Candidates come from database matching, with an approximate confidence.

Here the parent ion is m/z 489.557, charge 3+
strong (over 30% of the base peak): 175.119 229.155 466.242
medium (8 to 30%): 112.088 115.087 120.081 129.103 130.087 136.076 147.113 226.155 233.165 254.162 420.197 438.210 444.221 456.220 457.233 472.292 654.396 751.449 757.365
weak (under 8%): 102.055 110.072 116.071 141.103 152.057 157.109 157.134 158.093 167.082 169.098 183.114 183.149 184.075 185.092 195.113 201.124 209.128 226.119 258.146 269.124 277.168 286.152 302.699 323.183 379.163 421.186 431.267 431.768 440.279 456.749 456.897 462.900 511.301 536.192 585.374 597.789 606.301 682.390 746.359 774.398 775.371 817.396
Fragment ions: 175.119: y1 +R, 444.221: y4 +PGD, 466.242: y8(2+), 254.162: b2 +RP, 536.192: b4 +S(+79.97)D, 157.109: y1-H2O, 158.093: y1-NH3, 746.359: y6-NH3, 817.396: y7-NH3, 457.233: y8-H2O(2+), 323.183: b3-H3PO4, 438.210: b4-H3PO4, 606.301: b6-H3PO4, 597.789: b11-H3PO4(2+), 456.897: precursor-H3PO4(3+), 112.088: Imm-R-NH3, 136.076: Imm-Y
Call: RPS(+79.97)DPAYRPGDR
How sure: high, 99%
Modifications: phosphorylation on S3
Formula: C58H92N21O22P
Theoretical neutral mass: 1465.6463 Da
Explained intensity: 39%
Bond coverage: 4 of 11
Residues whose order the peaks leave open: R1-P2, S3-D4, P5-R8, P9-D11

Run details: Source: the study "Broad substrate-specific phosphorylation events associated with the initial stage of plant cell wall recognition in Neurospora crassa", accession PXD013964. Origin (species): Neurospora crassa. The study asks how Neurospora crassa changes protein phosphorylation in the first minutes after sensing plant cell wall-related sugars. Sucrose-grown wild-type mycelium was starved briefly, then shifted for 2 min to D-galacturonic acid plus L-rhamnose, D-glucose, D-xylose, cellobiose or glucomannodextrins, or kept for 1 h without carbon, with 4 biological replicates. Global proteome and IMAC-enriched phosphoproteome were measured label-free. The sample: strain: FGSC 2489; genotype: wild type; medium: Vogel's salts, pre-grown on 2% sucrose; treatment: glucomannodextrins; dose: 2 mM; time: 2 minute; extract: IMAC phosphopeptide enrichment. Note that the instrument was Q Exactive.